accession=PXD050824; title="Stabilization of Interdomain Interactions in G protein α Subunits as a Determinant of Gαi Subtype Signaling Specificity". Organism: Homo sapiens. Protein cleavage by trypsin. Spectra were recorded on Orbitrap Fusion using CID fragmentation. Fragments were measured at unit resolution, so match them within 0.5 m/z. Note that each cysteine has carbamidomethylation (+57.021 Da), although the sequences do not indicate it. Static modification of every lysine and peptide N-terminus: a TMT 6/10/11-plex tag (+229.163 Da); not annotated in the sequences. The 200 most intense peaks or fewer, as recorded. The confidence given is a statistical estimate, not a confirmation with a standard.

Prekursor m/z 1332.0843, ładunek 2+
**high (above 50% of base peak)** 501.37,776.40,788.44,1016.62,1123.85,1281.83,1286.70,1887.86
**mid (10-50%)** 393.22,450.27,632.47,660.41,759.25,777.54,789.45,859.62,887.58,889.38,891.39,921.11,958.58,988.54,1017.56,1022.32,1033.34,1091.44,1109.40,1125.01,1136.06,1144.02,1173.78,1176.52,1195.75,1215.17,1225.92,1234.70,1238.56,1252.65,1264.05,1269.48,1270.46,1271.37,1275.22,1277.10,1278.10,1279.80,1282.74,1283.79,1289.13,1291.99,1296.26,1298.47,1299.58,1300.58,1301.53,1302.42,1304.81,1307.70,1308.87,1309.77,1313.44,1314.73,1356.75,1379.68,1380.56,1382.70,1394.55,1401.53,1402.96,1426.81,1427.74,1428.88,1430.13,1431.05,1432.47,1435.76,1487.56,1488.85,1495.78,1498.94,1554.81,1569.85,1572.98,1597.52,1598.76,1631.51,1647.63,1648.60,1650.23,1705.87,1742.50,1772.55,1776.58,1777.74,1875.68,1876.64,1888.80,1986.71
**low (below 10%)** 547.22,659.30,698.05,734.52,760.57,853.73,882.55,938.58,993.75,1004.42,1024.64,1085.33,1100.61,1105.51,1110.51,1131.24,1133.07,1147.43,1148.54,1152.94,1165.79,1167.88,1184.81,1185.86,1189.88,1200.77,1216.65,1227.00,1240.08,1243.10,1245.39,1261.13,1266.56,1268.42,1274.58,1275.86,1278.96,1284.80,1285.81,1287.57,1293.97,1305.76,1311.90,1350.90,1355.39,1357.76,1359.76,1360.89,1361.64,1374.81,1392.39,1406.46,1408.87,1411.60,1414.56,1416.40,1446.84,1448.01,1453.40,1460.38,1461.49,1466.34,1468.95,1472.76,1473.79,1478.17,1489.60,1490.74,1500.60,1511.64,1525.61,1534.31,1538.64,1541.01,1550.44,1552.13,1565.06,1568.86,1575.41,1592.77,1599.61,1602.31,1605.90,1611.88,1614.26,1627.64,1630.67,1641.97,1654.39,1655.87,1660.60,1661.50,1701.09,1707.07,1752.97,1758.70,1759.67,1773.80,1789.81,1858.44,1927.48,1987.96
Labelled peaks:
* 393.22 = b1
* 450.27 = b2
* 501.37 = y4
* 547.22 = b3
* 632.47 = a4
* 660.41 = b4
* 760.57 = a5
* 776.40 = y6
* 777.54 = y6 iso1
* 788.44 = b5
* 789.45 = b5 iso1
* 859.62 = a6
* 887.58 = b6
* 891.39 = y7
* 938.58 = y15(2+)
* 988.54 = a7
* 1004.42 = y8-H2O
* 1016.62 = b7
* 1017.56 = b7 iso1
* 1022.32 = y8
* 1109.40 = y9
* 1110.51 = y9 iso1
* 1136.06 = y19(2+)
* 1176.52 = b8
* 1269.48 = y10
* 1270.46 = y10 iso1
* 1307.70 = b9
* 1308.87 = b9 iso1
* 1356.75 = y11
* 1357.76 = y11 iso1
* 1487.56 = y12
* 1554.81 = b11
* 1630.67 = y13-NH3
* 1647.63 = y13
* 1648.60 = y13 iso1
* 1758.70 = y14-H2O
* 1776.58 = y14
* 1777.74 = y14 iso1
* 1875.68 = y15
* 1876.64 = y15 iso1
* 1887.86 = b14
* 1888.80 = b14 iso1
Top candidate: YGPIQVECMSCSMDCDVINR [very strong]
Modifications: only the fixed ones
Explained intensity: 35%
Bond coverage: 15 of 19
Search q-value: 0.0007
Protein match: Receptor-type tyrosine-protein phosphatase kappa (PTPRK, Q15262)
Residues: 1294-1313
Species: Homo sapiens
Observed mass: 2662.154 Da
Stretches of unproven order: C15-D16, V17-R20